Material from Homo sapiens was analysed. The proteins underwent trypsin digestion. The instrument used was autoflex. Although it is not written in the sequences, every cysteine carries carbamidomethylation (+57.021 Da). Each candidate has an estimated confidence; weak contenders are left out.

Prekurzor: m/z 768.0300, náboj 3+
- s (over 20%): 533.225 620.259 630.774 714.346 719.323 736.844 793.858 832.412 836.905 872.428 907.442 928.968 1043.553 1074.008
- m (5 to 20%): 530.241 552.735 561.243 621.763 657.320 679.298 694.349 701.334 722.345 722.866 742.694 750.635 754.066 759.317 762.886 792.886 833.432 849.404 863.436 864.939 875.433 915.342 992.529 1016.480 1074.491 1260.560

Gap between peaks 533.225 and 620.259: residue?
The gap amounts to 87.034; the matching residue is serine (S) at residue mass 87.032.

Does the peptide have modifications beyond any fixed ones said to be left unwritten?
Yes. Reportable: dioxidation on W4 and oxidation on M11.

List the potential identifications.
GVNW[Dioxidation]AAFHPTM[Oxidation]PLIVSGADDR
Probability correct: 0.85

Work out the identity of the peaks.
ion	m/z
y7	719.32
y6	620.26
y8	832.41
y5	533.23
y17++	907.44
b11++	630.77
b11	1260.56
y13++	694.35
b11-H2O++	621.76
y18++	1016.48
y14++	762.89
b12++	679.30

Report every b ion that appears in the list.
b11 and b12.

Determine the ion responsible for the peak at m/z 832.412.
For m/z 832.412, the assignment is y8: the last 8 residues (IVSGADDR), charge 1+.